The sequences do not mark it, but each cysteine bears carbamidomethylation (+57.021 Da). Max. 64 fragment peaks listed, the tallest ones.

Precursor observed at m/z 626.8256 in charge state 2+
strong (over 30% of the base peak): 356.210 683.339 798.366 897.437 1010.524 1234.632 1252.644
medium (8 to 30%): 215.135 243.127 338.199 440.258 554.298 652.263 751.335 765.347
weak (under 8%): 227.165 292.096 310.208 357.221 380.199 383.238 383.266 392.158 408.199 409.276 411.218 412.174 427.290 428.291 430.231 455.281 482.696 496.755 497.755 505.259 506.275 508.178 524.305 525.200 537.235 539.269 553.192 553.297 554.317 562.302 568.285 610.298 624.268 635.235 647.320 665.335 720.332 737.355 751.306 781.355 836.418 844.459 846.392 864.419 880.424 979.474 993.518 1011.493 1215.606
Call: EILVDENGHVK
Assignment confidence: almost certain, 99%
Could also be: -
Calculated mass: 1251.6459 Da
Error: -7.4 ppm
Bond coverage: 8 of 10
Order not shown by the fragments: H9-K11
Ions assigned:
215.14  a2
243.13  b2
338.20  b3-H2O
356.21  b3
383.24  y3
427.29  a4
440.26  y4
455.28  b4
496.76  y9-H2O²⁺
553.30  y10-H2O²⁺
554.30  y5
562.30  y10²⁺
665.34  y6-H2O
683.34  y6
798.37  y7
897.44  y8
1010.52  y9
1252.64  precursor

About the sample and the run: The peptides come from proteins digested with trypsin.